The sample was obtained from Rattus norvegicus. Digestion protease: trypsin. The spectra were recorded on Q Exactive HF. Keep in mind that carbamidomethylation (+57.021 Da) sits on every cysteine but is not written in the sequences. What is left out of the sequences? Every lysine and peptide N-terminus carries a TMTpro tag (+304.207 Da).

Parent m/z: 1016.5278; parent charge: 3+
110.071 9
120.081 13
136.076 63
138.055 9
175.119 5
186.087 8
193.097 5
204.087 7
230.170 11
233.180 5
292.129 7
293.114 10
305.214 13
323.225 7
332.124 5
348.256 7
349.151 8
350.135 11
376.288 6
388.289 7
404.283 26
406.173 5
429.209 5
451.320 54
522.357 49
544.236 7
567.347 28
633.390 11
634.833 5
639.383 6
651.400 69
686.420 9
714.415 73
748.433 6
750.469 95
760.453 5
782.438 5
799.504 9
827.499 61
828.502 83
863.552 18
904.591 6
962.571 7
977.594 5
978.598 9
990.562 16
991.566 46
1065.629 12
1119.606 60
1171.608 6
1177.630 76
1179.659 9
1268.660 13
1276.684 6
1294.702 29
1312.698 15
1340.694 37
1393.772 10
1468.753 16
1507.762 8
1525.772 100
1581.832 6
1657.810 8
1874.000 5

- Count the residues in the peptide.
  The peptide is 22 residues long.

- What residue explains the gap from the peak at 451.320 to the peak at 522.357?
  The spacing comes out at 71.037. That corresponds to alanine (A), residue mass 71.037.

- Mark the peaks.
  y4 at 750.469 | b3 at 714.415 | y3 at 651.400 | Y immonium at 136.076 | b4 at 827.499 | b6 at 1119.606 | y1 at 451.320 | y2 at 522.357 | b2 at 567.347 | b1 at 404.283 | y5 at 863.552 | b5 at 990.562 | whole tag at 305.214 | F immonium at 120.081 | y3-H2O at 633.390 | internal YEG at 350.135 | internal YE at 293.114 | a4 at 799.504 | a3 at 686.420 | internal GYQ at 349.151 | internal QG at 186.087 | internal YQ at 292.129 | a5 at 962.571 | a1 at 376.288 | internal YEG-H2O at 332.124 | internal GYQG at 406.173 | y6 at 977.594

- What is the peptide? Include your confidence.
  VYFIYEGYQGMVDGGSNIVEAK (confident)

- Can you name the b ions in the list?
  b1, b2, b3, b4, b5 and b6.

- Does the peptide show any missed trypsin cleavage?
  The peptide contains none.

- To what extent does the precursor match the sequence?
  Calculated m/z: 1016.5275; error: +0.3 ppm.